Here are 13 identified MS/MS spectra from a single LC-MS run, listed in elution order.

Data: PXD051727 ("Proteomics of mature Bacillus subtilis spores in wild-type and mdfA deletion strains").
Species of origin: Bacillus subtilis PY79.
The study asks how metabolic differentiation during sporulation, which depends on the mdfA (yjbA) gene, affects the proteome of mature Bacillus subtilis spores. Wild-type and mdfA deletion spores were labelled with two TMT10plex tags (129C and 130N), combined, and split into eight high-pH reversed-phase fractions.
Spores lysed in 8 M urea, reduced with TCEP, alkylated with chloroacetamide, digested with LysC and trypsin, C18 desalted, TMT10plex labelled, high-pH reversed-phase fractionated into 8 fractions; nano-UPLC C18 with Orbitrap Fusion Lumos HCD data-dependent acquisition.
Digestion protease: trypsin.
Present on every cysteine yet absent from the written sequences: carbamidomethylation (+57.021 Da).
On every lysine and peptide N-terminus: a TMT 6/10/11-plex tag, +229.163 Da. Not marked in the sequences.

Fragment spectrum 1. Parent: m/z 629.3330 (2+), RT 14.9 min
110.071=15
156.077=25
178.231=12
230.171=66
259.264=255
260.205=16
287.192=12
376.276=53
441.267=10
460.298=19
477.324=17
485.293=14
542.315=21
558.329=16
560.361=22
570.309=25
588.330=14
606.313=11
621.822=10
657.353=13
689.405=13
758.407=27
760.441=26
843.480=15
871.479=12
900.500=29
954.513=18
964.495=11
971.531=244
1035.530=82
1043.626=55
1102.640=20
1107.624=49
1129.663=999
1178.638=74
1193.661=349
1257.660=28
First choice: GM[Oxidation]AEM[Oxidation]TK [90%]
Formula: C46[13C]8H94N10[15N]2O17S2
Source protein: Uncharacterized oxidoreductase YvrD (yvrD, O34782)
Taxon: Bacillus subtilis
Observed mass: 1256.651 Da
Interpreted peaks:
  376.276 y_1 +K
  477.324 y_2 +T
  287.192 b_1 +G
  460.298 y_2-NH3
  560.361 y_3-CH4SO
  689.405 y_4-CH4SO
  760.441 y_5-CH4SO
  441.267 b_3-CH4SO
  570.309 b_4-CH4SO
  1257.660 precursor
  230.171 tag ion

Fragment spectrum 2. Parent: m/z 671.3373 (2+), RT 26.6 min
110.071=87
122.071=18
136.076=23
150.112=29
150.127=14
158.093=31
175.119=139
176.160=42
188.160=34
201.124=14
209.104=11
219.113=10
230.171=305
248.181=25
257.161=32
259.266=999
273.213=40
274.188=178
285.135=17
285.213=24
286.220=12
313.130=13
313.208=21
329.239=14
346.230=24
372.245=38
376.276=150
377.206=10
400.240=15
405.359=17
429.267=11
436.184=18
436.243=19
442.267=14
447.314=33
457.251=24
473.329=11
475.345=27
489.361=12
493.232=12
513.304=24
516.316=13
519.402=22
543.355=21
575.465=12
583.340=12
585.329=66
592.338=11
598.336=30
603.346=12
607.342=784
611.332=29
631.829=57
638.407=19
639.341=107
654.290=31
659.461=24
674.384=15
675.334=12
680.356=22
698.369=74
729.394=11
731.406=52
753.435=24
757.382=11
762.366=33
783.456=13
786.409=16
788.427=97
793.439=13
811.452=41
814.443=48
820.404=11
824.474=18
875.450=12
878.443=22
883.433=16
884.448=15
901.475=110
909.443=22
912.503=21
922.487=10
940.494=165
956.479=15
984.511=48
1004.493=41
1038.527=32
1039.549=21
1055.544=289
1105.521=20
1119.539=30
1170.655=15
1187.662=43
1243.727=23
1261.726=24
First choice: M[Oxidation]SM[Oxidation]GASLEVR [90%]
Formula: C51[13C]4H97N14[15N]O19S2
Source protein: Asparagine synthetase [glutamine-hydrolyzing] 3 (asnO, O05272)
Taxon: Bacillus subtilis
Observed mass: 1340.660 Da
Interpreted peaks:
  175.119 y_1 +R
  274.188 y_2 +V
  516.316 y_4 +LE
  603.346 y_5 +S
  674.384 y_6 +A
  731.406 y_7 +G
  878.443 y_8 +M[Oxidation]
  377.206 b_1 +M[Oxidation]
  158.093 y_1-NH3
  257.161 y_2-NH3
  814.443 y_8-CH4SO
  901.475 y_9-CH4SO
  400.240 b_2-CH4SO
  675.334 b_5-CH4SO
  762.366 b_6-CH4SO
  875.450 b_7-CH4SO
  1004.493 b_8-CH4SO
  436.243 a_2
  639.341 precursor-CH4SO++
  230.171 tag ion

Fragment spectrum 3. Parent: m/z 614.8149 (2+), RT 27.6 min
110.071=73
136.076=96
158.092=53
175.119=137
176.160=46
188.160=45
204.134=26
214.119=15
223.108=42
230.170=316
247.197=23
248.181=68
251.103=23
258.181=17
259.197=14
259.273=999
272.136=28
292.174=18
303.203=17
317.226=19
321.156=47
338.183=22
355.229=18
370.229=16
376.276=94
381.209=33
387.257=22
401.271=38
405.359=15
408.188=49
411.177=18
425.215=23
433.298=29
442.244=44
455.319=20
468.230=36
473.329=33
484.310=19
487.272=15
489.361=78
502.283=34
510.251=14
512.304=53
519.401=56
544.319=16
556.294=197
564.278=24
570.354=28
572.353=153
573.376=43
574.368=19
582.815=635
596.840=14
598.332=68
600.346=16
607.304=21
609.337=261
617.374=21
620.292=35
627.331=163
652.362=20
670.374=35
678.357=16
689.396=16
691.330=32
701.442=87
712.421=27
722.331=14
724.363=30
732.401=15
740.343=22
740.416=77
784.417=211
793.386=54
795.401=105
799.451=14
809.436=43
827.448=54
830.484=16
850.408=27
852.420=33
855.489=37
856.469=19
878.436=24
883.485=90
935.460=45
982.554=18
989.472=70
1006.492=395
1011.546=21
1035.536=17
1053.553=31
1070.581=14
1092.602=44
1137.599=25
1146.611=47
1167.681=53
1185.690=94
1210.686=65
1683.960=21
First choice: GM[Oxidation]ADAISYR [90%]
Formula: C49[13C]4H86N13[15N]O17S
Source protein: Asparagine synthetase [glutamine-hydrolyzing] 2 (asnH, P42113)
Taxon: Bacillus subtilis
Observed mass: 1227.615 Da
Interpreted peaks:
  175.119 y_1 +R
  338.183 y_2 +Y
  425.215 y_3 +S
  609.337 y_5 +AI
  724.363 y_6 +D
  795.401 y_7 +A
  620.292 b_4
  691.330 b_5 +A
  158.092 y_1-NH3
  321.156 y_2-NH3
  408.188 y_3-NH3
  878.436 y_8-CH4SO
  370.229 b_2-CH4SO
  556.294 b_4-CH4SO
  627.331 b_5-CH4SO
  740.416 b_6-CH4SO
  827.448 b_7-CH4SO
  259.197 a_1
  582.815 precursor-CH4SO++
  136.076 immonium Y
  230.170 tag ion

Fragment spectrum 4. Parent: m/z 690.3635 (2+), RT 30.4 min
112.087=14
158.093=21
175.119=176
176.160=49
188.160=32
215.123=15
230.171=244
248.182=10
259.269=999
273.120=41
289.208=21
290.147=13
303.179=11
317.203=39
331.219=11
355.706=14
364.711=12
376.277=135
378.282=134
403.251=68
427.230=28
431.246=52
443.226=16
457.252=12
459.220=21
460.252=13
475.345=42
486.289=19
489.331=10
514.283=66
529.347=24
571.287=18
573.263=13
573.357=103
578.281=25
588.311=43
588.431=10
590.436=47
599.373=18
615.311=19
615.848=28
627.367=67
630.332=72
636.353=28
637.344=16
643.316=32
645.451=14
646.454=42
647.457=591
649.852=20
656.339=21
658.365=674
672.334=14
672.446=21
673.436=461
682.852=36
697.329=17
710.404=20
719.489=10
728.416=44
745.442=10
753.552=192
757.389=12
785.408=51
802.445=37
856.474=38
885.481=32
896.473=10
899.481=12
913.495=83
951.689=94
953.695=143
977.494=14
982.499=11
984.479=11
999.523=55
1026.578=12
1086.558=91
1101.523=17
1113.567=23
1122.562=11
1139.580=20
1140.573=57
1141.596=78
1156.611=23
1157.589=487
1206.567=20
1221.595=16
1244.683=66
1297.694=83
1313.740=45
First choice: SNM[Oxidation]ITQGIDR [90%]
Formula: C53[13C]4H99N16[15N]O20S
Source protein: Dihydroxy-acid dehydratase (ilvD, P51785)
Taxon: Bacillus subtilis
Observed mass: 1378.712 Da
Interpreted peaks:
  175.119 y_1 +R
  290.147 y_2 +D
  460.252 y_4 +GI
  588.311 y_5 +Q
  802.445 y_7 +IT
  317.203 b_1 +S
  431.246 b_2 +N
  578.281 b_3 +M[Oxidation]
  977.494 b_7
  158.093 y_1-NH3
  273.120 y_2-NH3
  443.226 y_4-NH3
  571.287 y_5-NH3
  672.334 y_6-NH3
  885.481 y_8-CH4SO
  999.523 y_9-CH4SO
  514.283 b_3-CH4SO
  627.367 b_4-CH4SO
  728.416 b_5-CH4SO
  856.474 b_6-CH4SO
  913.495 b_7-CH4SO
  1026.578 b_8-CH4SO
  289.208 a_1
  403.251 a_2
  658.365 precursor-CH4SO++
  112.087 immonium R-NH3
  230.171 tag ion

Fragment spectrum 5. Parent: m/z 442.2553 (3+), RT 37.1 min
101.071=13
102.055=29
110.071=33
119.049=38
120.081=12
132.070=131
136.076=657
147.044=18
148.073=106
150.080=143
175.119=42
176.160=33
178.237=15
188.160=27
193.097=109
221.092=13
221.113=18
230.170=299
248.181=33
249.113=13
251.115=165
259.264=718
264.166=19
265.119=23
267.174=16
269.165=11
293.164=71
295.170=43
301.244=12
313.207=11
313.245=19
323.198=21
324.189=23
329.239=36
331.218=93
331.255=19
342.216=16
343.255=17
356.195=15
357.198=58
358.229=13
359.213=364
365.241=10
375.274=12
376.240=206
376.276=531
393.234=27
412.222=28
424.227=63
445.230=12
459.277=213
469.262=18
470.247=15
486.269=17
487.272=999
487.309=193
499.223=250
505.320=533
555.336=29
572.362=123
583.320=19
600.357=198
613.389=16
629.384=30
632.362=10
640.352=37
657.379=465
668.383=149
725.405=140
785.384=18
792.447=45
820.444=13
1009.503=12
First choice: EQLGYEK [99%]
Formula: C54[13C]8H99N11[15N]2O18
Source protein: Putative tRNA-binding protein YtpR (ytpR, O34943)
Taxon: Bacillus subtilis
Observed mass: 1323.744 Da
Interpreted peaks:
  376.276 y_1 +K
  505.320 y_2 +E
  668.383 y_3 +Y
  725.405 y_4 +G
  359.213 b_1 +E
  487.272 b_2 +Q
  600.357 b_3 +L
  657.379 b_4 +G
  820.444 b_5 +Y
  487.309 y_2-H2O
  469.262 b_2-H2O
  470.247 b_2-NH3
  640.352 b_4-NH3
  331.218 a_1
  459.277 a_2
  572.362 a_3
  629.384 a_4
  792.447 a_5
  193.097 int. GY-CO
  221.092 int. GY
  101.071 immonium Q
  102.055 immonium E
  136.076 immonium Y
  230.170 tag ion

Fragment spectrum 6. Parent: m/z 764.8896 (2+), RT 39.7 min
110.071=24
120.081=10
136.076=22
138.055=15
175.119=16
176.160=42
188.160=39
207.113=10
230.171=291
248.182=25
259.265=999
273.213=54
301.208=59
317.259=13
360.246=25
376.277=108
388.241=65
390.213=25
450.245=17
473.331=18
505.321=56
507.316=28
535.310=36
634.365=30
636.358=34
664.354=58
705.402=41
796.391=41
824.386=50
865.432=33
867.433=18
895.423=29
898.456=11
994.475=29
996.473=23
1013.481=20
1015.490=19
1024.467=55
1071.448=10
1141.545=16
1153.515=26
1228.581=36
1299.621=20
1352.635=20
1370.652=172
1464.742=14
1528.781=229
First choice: ASFECAEEK [99%]
Formula: C60[13C]8H107N13[15N]2O22S
Source protein: Putative phosphoesterase YjcG (yjcG, O31629)
Taxon: Bacillus subtilis
Observed mass: 1527.765 Da
Interpreted peaks:
  376.277 y_1 +K
  505.321 y_2 +E
  634.365 y_3 +E
  705.402 y_4 +A
  865.432 y_5 +C
  994.475 y_6 +E
  1141.545 y_7 +F
  1228.581 y_8 +S
  301.208 b_1 +A
  388.241 b_2 +S
  535.310 b_3 +F
  664.354 b_4 +E
  824.386 b_5 +C
  895.423 b_6 +A
  1024.467 b_7 +E
  1153.515 b_8 +E
  273.213 a_1
  360.246 a_2
  507.316 a_3
  636.358 a_4
  796.391 a_5
  867.433 a_6
  996.473 a_7
  1528.781 precursor
  120.081 immonium F
  230.171 tag ion

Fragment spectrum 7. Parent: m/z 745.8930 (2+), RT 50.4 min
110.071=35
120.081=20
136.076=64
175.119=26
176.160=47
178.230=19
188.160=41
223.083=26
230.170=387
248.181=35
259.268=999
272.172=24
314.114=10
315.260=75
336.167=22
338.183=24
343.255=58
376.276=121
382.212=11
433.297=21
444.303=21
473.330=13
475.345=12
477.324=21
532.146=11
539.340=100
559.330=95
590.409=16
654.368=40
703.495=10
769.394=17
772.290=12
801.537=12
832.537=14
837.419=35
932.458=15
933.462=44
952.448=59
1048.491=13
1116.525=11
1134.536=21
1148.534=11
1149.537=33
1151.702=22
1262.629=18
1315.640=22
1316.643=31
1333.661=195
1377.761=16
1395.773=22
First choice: ITDYDDYK [99%]
Formula: C62[13C]8H105N11[15N]2O22
Source protein: Sulfite reductase [NADPH] hemoprotein beta-component (cysI, O32213)
Taxon: Bacillus subtilis
Observed mass: 1489.771 Da
Interpreted peaks:
  376.276 y_1 +K
  539.340 y_2 +Y
  654.368 y_3 +D
  769.394 y_4 +D
  932.458 y_5 +Y
  1148.534 y_7 +TD
  343.255 b_1 +I
  444.303 b_2 +T
  559.330 b_3 +D
  837.419 b_5 +YD
  952.448 b_6 +D
  315.260 a_1
  136.076 immonium Y
  230.170 tag ion

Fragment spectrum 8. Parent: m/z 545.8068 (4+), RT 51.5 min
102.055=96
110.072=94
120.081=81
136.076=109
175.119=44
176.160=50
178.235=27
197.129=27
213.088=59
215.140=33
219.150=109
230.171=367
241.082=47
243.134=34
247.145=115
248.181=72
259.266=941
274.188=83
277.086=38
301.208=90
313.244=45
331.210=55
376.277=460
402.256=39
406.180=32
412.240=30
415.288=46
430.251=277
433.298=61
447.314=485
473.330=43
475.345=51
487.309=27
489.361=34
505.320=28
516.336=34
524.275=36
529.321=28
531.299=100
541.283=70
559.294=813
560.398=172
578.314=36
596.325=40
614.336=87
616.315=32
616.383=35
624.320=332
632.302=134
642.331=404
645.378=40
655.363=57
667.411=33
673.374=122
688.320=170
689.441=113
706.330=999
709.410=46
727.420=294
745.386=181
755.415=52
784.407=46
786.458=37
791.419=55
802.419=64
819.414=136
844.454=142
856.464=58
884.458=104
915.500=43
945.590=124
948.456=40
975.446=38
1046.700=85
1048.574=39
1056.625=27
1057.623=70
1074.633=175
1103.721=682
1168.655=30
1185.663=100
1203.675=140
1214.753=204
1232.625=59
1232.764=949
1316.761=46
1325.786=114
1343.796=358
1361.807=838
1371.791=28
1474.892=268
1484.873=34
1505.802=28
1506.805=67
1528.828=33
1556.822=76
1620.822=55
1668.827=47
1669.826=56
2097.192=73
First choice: AEEM[Oxidation]IEEGKELAK [99%]
Formula: C86[13C]12H165N18[15N]3O31S
Source protein: Transaldolase (tal, P19669)
Taxon: Bacillus subtilis
Observed mass: 2179.198 Da
Interpreted peaks:
  376.277 y_1 +K
  447.314 y_2 +A
  560.398 y_3 +L
  689.441 y_4 +E
  1046.700 y_5 +K
  1103.721 y_6 +G
  1232.764 y_7 +E
  1361.807 y_8 +E
  1474.892 y_9 +I
  301.208 b_1 +A
  430.251 b_2 +E
  559.294 b_3 +E
  706.330 b_4 +M[Oxidation]
  819.414 b_5 +I
  948.456 b_6 +E
  1620.822 b_10
  1214.753 y_7-H2O
  1343.796 y_8-H2O
  412.240 b_2-H2O
  541.283 b_3-H2O
  642.331 b_4-CH4SO
  688.320 b_4-H2O
  755.415 b_5-CH4SO
  884.458 b_6-CH4SO
  1556.822 b_10-CH4SO
  402.256 a_2
  531.299 a_3
  791.419 a_5
  215.140 int. IE-CO
  243.134 int. IE
  277.086 int. EM[Oxidation]
  415.288 int. GK
  487.309 int. KE
  673.374 int. EEGK
  102.055 immonium E
  230.171 tag ion

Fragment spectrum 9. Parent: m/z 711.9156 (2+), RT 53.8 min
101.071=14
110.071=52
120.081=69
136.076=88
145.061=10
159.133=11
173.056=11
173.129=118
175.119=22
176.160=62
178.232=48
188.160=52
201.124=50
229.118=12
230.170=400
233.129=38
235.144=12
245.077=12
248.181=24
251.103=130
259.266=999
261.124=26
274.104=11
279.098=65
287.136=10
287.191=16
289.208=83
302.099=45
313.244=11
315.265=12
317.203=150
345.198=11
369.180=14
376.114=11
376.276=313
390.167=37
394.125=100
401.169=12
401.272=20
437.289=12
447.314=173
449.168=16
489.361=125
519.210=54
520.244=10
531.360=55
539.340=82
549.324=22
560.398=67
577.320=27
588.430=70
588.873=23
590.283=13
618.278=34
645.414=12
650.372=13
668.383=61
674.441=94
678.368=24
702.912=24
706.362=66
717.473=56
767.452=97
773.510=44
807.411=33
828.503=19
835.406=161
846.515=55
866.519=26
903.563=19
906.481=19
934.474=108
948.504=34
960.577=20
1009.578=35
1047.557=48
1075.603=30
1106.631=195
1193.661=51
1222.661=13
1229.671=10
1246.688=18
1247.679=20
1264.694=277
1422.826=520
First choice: SPYEEVLK [99%]
Formula: C60[13C]8H109N11[15N]2O19
Source protein: Homoserine dehydrogenase (hom, P19582)
Taxon: Bacillus subtilis
Observed mass: 1421.817 Da
Interpreted peaks:
  376.276 y_1 +K
  489.361 y_2 +L
  588.430 y_3 +V
  717.473 y_4 +E
  846.515 y_5 +E
  1009.578 y_6 +Y
  1106.631 y_7 +P
  317.203 b_1 +S
  577.320 b_3 +PY
  706.362 b_4 +E
  835.406 b_5 +E
  934.474 b_6 +V
  1047.557 b_7 +L
  828.503 y_5-H2O
  289.208 a_1
  549.324 a_3
  678.368 a_4
  807.411 a_5
  906.481 a_6
  702.912 precursor-H2O++
  1422.826 precursor
  390.167 int. PYE
  519.210 int. PYEE
  618.278 int. PYEEV
  136.076 immonium Y
  230.170 tag ion

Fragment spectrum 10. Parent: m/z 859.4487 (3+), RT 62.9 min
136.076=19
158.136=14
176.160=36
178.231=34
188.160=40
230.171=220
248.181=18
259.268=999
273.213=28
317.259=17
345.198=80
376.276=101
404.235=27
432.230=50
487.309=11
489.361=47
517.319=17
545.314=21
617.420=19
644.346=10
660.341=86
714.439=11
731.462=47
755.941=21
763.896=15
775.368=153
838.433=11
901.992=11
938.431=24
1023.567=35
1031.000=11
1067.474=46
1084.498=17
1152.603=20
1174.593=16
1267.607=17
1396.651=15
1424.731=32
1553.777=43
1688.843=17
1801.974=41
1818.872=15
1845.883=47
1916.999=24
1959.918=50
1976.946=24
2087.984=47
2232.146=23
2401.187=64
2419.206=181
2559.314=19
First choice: DSIDDYEKEYENQLK [99%]
Formula: C105[13C]12H181N22[15N]3O39
Source protein: Stage III sporulation protein AG (spoIIIAG, P49784)
Taxon: Bacillus subtilis
Observed mass: 2575.324 Da
Interpreted peaks:
  376.276 y_1 +K
  489.361 y_2 +L
  617.420 y_3 +Q
  731.462 y_4 +N
  1023.567 y_6 +YE
  1152.603 y_7 +E
  1801.974 y_10 +YEK
  1916.999 y_11 +D
  2232.146 y_14 +SID
  345.198 b_1 +D
  432.230 b_2 +S
  545.314 b_3 +I
  660.341 b_4 +D
  775.368 b_5 +D
  938.431 b_6 +Y
  1067.474 b_7 +E
  1424.731 b_8 +K
  1553.777 b_9 +E
  1845.883 b_11 +YE
  1959.918 b_12 +N
  2087.984 b_13 +Q
  714.439 y_4-NH3
  404.235 a_2
  517.319 a_3
  136.076 immonium Y
  230.171 tag ion

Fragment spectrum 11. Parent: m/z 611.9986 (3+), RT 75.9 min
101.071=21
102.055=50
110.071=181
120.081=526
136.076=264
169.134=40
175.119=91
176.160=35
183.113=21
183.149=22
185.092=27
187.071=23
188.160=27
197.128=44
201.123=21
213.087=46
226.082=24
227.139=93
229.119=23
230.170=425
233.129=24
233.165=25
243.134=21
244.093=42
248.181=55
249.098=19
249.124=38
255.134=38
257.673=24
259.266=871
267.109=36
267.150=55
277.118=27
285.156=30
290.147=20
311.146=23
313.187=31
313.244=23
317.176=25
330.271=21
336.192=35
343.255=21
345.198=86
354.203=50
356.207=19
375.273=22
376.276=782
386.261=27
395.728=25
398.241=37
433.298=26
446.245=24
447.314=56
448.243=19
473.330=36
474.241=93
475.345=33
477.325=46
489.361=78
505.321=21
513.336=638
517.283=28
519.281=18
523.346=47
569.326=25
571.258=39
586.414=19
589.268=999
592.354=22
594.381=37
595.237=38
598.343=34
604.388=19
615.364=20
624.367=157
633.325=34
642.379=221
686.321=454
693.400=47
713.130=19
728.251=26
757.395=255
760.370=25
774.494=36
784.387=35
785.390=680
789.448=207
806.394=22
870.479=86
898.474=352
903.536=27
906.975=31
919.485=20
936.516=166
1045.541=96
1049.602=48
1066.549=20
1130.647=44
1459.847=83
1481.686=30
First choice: DEDPVLFFEHK [99%]
Formula: C80[13C]8H130N16[15N]2O24
Source protein: 2-oxoisovalerate dehydrogenase subunit beta (bfmBAB, P37941)
Taxon: Bacillus subtilis
Observed mass: 1832.974 Da
Interpreted peaks:
  376.276 y_1 +K
  513.336 y_2 +H
  642.379 y_3 +E
  789.448 y_4 +F
  936.516 y_5 +F
  1049.602 y_6 +L
  345.198 b_1 +D
  474.241 b_2 +E
  589.268 b_3 +D
  686.321 b_4 +P
  785.390 b_5 +V
  898.474 b_6 +L
  1045.541 b_7 +F
  624.367 y_3-H2O
  919.485 y_5-NH3
  571.258 b_3-H2O
  446.245 a_2
  757.395 a_5
  870.479 a_6
  169.134 int. PV-CO
  185.092 int. DP-CO
  197.128 int. PV
  213.087 int. DP
  249.098 int. EH-H2O
  249.124 int. FE-CO
  267.109 int. EH
  277.118 int. FE
  102.055 immonium E
  110.071 immonium H
  120.081 immonium F
  230.170 tag ion

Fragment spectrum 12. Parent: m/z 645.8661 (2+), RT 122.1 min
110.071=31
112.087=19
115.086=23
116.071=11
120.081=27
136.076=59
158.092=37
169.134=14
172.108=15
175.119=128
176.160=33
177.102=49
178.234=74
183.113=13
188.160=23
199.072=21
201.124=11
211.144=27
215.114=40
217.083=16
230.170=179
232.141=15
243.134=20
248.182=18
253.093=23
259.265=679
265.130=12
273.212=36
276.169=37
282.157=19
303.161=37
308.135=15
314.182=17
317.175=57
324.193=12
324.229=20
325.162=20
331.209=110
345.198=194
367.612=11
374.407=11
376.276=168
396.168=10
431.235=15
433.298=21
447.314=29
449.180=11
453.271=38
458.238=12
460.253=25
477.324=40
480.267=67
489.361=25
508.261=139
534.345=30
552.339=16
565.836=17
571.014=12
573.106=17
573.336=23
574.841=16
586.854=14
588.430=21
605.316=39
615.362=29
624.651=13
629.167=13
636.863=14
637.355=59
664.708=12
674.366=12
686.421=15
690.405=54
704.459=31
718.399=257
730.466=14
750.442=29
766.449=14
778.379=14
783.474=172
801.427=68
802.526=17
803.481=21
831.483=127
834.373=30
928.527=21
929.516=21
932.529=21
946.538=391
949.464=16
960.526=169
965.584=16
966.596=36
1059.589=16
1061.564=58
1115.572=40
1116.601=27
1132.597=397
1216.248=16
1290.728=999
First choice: DYPLIEVGR [99%]
Formula: C56[13C]4H96N13[15N]O17
Source protein: Vegetative catalase (katA, P26901)
Taxon: Bacillus subtilis
Observed mass: 1289.718 Da
Interpreted peaks:
  175.119 y_1 +R
  232.141 y_2 +G
  331.209 y_3 +V
  460.253 y_4 +E
  573.336 y_5 +I
  686.421 y_6 +L
  783.474 y_7 +P
  946.538 y_8 +Y
  345.198 b_1 +D
  508.261 b_2 +Y
  605.316 b_3 +P
  718.399 b_4 +L
  831.483 b_5 +I
  960.526 b_6 +E
  1059.589 b_7 +V
  158.092 y_1-NH3
  215.114 y_2-NH3
  314.182 y_3-NH3
  766.449 y_7-NH3
  928.527 y_8-H2O
  929.516 y_8-NH3
  480.267 a_2
  690.405 a_4
  932.529 a_6
  636.863 precursor-H2O++
  637.355 precursor-NH3++
  1290.728 precursor
  324.229 int. PLI
  453.271 int. PLIE
  552.339 int. PLIEV
  112.087 immonium R-NH3
  136.076 immonium Y
  230.170 tag ion

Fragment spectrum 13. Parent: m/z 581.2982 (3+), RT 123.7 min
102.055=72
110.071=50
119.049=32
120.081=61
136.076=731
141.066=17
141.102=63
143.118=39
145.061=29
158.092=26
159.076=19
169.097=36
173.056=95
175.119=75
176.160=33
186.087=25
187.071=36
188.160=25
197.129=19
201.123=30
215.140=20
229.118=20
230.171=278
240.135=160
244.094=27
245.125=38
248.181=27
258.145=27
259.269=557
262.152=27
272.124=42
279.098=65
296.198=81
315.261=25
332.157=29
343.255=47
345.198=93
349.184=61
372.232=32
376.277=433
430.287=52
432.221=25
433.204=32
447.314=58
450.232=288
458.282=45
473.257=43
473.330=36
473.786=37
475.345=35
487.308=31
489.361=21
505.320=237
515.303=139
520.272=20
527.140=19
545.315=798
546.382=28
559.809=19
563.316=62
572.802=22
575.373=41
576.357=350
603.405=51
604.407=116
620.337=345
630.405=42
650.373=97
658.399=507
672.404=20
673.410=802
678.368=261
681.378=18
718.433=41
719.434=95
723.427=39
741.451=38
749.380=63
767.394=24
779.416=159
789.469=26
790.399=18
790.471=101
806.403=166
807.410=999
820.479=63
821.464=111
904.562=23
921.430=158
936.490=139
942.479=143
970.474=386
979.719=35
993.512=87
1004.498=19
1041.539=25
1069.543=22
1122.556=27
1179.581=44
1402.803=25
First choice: ISDIYDGEGITSSR [99%]
Formula: C71[13C]4H121N18[15N]O28
Source protein: Phosphopentomutase (drm, P46353)
Taxon: Bacillus subtilis
Observed mass: 1740.873 Da
Interpreted peaks:
  175.119 y_1 +R
  262.152 y_2 +S
  349.184 y_3 +S
  450.232 y_4 +T
  563.316 y_5 +I
  620.337 y_6 +G
  749.380 y_7 +E
  806.403 y_8 +G
  921.430 y_9 +D
  343.255 b_1 +I
  430.287 b_2 +S
  545.315 b_3 +D
  658.399 b_4 +I
  821.464 b_5 +Y
  936.490 b_6 +D
  993.512 b_7 +G
  1122.556 b_8 +E
  1179.581 b_9 +G
  158.092 y_1-NH3
  245.125 y_2-NH3
  332.157 y_3-NH3
  432.221 y_4-H2O
  433.204 y_4-NH3
  315.261 a_1
  630.405 a_4
  244.094 int. GEG
  102.055 immonium E
  136.076 immonium Y
  230.171 tag ion